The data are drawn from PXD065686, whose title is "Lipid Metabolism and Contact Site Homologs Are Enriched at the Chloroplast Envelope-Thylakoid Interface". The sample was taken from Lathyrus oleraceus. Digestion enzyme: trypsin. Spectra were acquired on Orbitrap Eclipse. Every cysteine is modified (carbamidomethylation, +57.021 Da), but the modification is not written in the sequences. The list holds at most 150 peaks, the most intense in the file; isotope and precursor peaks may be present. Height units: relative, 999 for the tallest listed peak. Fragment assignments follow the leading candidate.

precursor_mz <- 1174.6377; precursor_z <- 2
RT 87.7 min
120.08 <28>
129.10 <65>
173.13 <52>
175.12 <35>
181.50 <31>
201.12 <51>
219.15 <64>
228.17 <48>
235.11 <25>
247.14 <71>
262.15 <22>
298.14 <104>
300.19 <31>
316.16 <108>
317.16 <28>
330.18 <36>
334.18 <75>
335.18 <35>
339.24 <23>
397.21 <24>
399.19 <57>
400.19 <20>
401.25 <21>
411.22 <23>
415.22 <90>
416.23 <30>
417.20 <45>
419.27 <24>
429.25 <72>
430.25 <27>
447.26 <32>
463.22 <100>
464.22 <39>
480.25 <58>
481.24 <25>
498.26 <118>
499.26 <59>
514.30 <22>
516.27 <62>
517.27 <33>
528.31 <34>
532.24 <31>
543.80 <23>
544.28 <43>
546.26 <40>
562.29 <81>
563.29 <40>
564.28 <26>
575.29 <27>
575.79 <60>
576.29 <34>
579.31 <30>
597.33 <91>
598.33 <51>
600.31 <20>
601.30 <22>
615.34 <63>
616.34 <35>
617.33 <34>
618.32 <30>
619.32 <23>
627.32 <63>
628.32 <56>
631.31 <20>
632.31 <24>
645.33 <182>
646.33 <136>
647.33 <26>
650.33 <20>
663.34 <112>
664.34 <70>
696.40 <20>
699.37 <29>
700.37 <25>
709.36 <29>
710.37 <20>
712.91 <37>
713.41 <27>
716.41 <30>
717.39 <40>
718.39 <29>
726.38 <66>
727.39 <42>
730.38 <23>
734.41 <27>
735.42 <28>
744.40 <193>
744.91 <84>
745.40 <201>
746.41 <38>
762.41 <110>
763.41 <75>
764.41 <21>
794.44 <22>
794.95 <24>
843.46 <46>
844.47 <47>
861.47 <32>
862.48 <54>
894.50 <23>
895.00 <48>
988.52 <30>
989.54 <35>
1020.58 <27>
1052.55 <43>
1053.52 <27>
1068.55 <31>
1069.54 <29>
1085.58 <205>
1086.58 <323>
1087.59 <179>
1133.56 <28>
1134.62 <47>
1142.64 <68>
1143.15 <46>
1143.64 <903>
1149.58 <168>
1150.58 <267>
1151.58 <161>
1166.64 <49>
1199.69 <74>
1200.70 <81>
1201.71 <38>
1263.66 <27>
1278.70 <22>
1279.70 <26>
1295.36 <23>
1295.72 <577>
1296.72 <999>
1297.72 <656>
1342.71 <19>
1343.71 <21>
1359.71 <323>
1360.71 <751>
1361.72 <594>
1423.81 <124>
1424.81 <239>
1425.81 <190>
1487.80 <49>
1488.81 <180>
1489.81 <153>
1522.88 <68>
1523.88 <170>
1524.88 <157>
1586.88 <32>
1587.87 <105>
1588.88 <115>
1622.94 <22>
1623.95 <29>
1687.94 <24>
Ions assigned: 120.08 (F immonium), 175.12 (y1), 219.15 (a2), 247.14 (b2), 262.15 (y2), 334.18 (b3), 335.18 (b3 iso1), 419.27 (a4), 429.25 (b4-H2O), 430.25 (b4-H2O iso1), 447.26 (b4), 544.28 (b5-H2O), 562.29 (b5), 563.29 (b5 iso1), 575.29 (y10²⁺), 645.33 (b6-H2O), 646.33 (b6-H2O iso1), 647.33 (b6-H2O iso2), 663.34 (b6), 664.34 (b6 iso1), 709.36 (y6), 710.37 (y6 iso1), 734.41 (a7), 744.40 (y13²⁺), 762.41 (b7), 763.41 (b7 iso1), 764.41 (b7 iso2), 861.47 (b8), 988.52 (y9-CH4SO), 1085.58 (y10-CH4SO), 1142.64 (p-CH4SO²⁺), 1149.58 (y10), 1199.69 (b11), 1200.70 (b11 iso1), 1201.71 (b11 iso2), 1295.72 (y12-CH4SO), 1359.71 (y12), 1423.81 (y13-CH4SO), 1487.80 (y13), 1522.88 (y14-CH4SO), 1586.88 (y14)
Proposed sequence: VFSIDTVVKPLPPVM(ox)AYNVSR (almost certain)
Calculated mass: 2347.2610 Da | Intensity explained: 26% | Backbone bonds with an ion: 12 of 20 | Protein: Uncharacterized protein (KIW84_076220, A0A9D4VXI3) | Organism: Pisum sativum | Residues whose order the peaks leave open: V1-F2, P10-L11, P12-M15, A16-V19